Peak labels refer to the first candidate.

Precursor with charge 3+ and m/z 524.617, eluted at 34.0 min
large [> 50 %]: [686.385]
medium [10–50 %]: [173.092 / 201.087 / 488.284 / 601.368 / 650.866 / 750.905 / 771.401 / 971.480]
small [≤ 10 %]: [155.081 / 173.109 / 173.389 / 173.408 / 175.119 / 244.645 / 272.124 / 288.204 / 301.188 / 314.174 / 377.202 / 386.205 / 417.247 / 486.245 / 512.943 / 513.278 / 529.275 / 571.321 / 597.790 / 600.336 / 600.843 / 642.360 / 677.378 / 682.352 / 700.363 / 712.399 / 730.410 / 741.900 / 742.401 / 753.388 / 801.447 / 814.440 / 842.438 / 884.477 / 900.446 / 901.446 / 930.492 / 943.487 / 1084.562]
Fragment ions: 175.119 y1 +R | 288.204 y2 +L | 417.247 y3 +E | 488.284 y4 +A | 244.645 y4++ | 601.368 y5 +L | 301.188 y5++ | 730.410 y6 +E | 801.447 y7 +A | 930.492 y8 +E | 600.336 y10++ +RL | 650.866 y11++ +T | 686.385 y12++ +A | 750.905 y13++ +E | 201.087 b2 +AE | 272.124 b3 +A | 529.275 b5 +TR | 642.360 b6 +L | 771.401 b7 +E | 386.205 b7++ | 842.438 b8 +A | 971.480 b9 +E | 486.245 b9++ | 1084.562 b10 +L | 712.399 y6-H2O | 677.378 y12-H2O++ | 741.900 y13-H2O++ | 753.388 b7-H2O | 377.202 b7-H2O++ | 173.092 a2 | 814.440 a8 | 943.487 a9 | 314.174 LEA internal | 600.843 y10++ isotope | 742.401 y13-H2O++ isotope
Top candidate: AEATRLEAELAELR - 0.99
Modifications: none; Elemental formula: C66H114N20O24; Explained intensity: 92%; Bonds covered: 13 of 13; Precursor neutral mass: 1570.829 Da; Stretches of unproven order: none

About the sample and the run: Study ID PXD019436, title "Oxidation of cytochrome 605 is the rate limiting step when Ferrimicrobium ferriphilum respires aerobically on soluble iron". The sample originates from Ferrimicrobium acidiphilum DSM 19497. Proteolysis was carried out with trypsin. Instrument = Orbitrap Fusion; fragmentation = HCD.